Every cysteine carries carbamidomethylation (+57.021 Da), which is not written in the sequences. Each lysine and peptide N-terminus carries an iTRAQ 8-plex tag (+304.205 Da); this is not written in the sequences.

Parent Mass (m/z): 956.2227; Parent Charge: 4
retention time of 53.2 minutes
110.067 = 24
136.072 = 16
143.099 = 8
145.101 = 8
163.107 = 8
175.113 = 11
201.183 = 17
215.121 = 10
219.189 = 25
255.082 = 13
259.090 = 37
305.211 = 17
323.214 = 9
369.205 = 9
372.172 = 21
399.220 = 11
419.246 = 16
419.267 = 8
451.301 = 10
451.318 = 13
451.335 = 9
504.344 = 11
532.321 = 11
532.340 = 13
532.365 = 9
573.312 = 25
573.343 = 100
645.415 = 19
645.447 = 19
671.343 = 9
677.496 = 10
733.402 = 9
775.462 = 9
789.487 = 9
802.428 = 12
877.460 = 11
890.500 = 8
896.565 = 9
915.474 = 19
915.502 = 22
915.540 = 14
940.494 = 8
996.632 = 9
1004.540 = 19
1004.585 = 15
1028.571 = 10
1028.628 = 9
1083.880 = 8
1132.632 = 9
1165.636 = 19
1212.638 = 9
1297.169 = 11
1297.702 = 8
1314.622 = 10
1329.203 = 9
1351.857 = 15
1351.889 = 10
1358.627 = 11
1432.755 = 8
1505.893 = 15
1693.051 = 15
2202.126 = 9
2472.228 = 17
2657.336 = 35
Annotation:
- a2, 504.34
- b2, 532.34
- y5, 573.34
- b3, 645.42
- y6-NH3, 671.34
- b5, 890.50
- y8, 915.50
- b6, 1004.54
- y9, 1028.57
- b25+++, 1083.88
- y10, 1165.64
- b8-NH3, 1212.64
- y22++, 1297.17
- b20, 2657.34
Candidates:
1. NLIMNNPQMQELMDRNPELAHILNDPSTLR	highly likely
PTMs: only the fixed ones
Theoretical neutral mass: 3820.9329 Da
Explained intensity: 31%
Bond coverage: 9 of 29
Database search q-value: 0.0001
Protein match: Ubiquitin domain-containing protein (Ahy_Scaffold1g107194, A0A444WUT7)
Residues: 191-220
Measured neutral mass: 3820.862 Da
Stretches of unproven order: N1-L2, M4-N5, P7-Q8, M9-A20, L23-D25, P26-R30

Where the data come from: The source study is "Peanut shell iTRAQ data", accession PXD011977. organism=Arachis hypogaea. Sample conditions: run type: fraction series; material: shell; extract: high-pH reversed-phase peptide fraction; itraq channels: mixed treatment conditions. Peptides were generated by digestion with trypsin. Acquisition instrument: TripleTOF 5600.